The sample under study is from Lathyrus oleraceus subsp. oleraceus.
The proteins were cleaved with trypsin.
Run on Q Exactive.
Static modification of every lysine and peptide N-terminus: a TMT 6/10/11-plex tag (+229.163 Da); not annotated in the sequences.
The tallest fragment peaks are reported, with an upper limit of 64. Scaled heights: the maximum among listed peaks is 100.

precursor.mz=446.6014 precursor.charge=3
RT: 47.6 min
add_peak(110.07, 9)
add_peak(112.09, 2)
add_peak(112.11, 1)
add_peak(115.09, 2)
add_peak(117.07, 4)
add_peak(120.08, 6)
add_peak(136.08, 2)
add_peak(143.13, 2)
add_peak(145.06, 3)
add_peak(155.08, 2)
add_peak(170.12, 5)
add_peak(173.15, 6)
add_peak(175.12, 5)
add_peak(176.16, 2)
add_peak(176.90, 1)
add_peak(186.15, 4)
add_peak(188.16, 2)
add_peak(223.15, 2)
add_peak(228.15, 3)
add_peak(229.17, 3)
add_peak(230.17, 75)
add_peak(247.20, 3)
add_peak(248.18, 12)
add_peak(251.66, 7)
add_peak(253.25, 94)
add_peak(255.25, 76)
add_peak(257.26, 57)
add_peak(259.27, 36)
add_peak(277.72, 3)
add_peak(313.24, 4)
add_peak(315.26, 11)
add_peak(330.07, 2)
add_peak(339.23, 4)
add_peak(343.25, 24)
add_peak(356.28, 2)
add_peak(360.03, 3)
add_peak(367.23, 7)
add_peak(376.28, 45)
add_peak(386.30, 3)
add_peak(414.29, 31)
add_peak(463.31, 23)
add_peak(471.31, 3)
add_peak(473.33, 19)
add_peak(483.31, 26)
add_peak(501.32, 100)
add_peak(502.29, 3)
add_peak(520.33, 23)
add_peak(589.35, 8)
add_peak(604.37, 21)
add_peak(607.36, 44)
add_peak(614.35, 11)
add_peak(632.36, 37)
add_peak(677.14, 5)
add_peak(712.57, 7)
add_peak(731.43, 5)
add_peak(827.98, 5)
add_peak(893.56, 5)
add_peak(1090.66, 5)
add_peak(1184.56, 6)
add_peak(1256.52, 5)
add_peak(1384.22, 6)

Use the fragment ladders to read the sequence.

Precursor m/z 446.6014 at 3+ works out to 1336.782 Da neutral mass.

The y ions, taken from the C-terminus, build up from water plus a proton (19.018):
y1 376.28: +357.26 = K(+229.16)
y2 463.31: +87.03 = S
y3 520.33: +57.02 = G
y4 607.36: +87.03 = S
From the end of the y ladder to the whole peptide (MH+): 730.43 = a stretch of undetermined residues

b ladder, read from the N-terminal end, beginning with a proton (1.007):
b1 343.25: +342.24 = L/I with the terminal +229.16
b2 414.29: +71.04 = A
b3 501.32: +87.03 = S
b4 632.36: +131.04 = M
b5 731.43: +99.07 = V

The sequence assigned to this spectrum is LASMVSGSK, and its computed mass is 1336.779 Da. Caveat: nothing in these steps tells L from I.

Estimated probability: 0.99
Labelled peaks: {"internal SG-CO": 117.07, "internal SG": 145.06, "y_2-H2O 2+": 223.15, "intact tag": 230.17, "y_3-H2O 2+": 251.66, "a_1": 315.26, "b_1": 343.25, "y_1": 376.28, "a_2": 386.30, "b_2": 414.29, "y_2": 463.31, "a_3": 473.33, "b_3-H2O": 483.31, "b_3": 501.32, "y_3": 520.33, "y_4-H2O": 589.35, "a_4": 604.37, "y_4": 607.36, "b_4-H2O": 614.35, "b_4": 632.36, "b_5": 731.43}